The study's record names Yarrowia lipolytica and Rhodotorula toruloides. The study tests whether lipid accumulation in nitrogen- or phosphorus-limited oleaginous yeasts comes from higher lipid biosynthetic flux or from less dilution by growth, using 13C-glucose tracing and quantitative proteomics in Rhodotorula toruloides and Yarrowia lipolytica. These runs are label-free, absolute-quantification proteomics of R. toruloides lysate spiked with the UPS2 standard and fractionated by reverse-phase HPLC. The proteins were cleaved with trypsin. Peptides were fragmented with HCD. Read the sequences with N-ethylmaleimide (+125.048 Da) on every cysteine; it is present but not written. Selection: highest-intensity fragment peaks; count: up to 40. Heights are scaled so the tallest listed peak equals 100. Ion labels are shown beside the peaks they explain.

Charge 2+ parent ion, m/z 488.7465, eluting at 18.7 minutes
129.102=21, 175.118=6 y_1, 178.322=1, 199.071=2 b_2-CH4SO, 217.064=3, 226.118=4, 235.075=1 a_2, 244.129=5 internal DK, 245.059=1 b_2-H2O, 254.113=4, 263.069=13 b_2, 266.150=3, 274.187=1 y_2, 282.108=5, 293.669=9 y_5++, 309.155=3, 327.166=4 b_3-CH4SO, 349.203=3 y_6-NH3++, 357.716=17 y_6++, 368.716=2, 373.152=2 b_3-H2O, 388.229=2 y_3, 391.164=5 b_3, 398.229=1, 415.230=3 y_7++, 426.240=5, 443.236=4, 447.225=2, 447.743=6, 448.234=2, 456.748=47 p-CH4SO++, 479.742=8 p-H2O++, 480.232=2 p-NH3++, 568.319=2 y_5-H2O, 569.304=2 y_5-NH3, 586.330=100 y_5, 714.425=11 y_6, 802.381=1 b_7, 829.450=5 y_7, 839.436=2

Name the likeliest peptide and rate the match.
* M[Oxidation]DKPTNVR, probability 0.99